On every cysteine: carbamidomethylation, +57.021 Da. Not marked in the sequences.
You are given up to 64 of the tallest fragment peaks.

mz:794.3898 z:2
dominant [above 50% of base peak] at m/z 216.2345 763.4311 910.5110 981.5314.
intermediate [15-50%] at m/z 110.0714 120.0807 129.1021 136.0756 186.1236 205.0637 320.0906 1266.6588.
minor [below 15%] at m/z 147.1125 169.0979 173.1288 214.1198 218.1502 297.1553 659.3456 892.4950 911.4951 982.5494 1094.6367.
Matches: {"SSM[+15.9949]GDLAFPTFSLAK": "almost certain"}
PTMs: oxidation on M3 | Molecular formula: C71H110N16O23S | Bond coverage: 7 of 14 | Neutral mass: 1586.765 Da | Residues the ladder does not order: S1-M3, G4-D5, P9-L13
Assigned peaks: y1 = 147.1125, y2 = 218.1502, y7 = 763.4311, y8 = 910.5110, y9 = 981.5314, y10 = 1094.6367, y12 = 1266.6588, y1-18 = 129.1021, y8-18 = 892.4950, M[+15.9949]G internal = 205.0637, M[+15.9949]GD internal = 320.0906, imm. F = 120.0807

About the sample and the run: Species: Streptococcus mutans serotype C. The sample: material: cytoplasmic membrane; medium: Terleckyj defined medium; genotype: sfp deletion. Peptides were produced with trypsin as the protease. Spectra were acquired on Q Exactive HF.